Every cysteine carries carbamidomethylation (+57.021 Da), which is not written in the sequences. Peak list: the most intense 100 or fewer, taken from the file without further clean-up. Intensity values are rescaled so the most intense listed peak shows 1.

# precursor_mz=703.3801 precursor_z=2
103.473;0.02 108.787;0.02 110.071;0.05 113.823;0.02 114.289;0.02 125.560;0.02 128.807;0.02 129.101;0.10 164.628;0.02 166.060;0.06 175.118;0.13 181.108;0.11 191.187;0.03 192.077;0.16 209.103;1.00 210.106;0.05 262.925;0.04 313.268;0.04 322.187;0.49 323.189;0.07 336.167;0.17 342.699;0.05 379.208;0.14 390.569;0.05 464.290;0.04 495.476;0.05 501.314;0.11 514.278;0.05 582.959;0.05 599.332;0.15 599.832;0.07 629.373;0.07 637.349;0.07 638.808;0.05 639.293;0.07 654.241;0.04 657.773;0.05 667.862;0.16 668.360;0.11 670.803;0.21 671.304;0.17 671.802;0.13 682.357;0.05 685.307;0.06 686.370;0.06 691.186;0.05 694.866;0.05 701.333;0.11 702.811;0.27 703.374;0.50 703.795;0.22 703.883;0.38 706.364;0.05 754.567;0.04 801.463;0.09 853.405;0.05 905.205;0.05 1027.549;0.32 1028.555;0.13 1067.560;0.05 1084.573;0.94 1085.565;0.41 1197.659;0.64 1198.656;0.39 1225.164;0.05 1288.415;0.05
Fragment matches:
mz,ion
110.071,H immonium
175.118,y1
181.108,a2
209.103,b2
210.106,b2 13C
322.187,b3
323.189,b3 13C
379.208,b4
501.314,y4
514.278,y9++
599.332,y11++
599.832,y11++ 13C
629.373,y5
667.862,y12++
668.360,y12++ 13C
694.866,p-NH3++
801.463,y7
1027.549,y9
1028.555,y9 13C
1084.573,y10
1197.659,y11
1198.656,y11 13C
Proposed peptides:
1) AHLGPETAQPTKR (0.99)
Modifications: none | Chemical formula: C60H100N20O19 | Calculated monoisotopic mass: 1404.7474 Da

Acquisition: The sample: run type: standard. How were the ions fragmented? By HCD. The sample consists of synthetic peptides.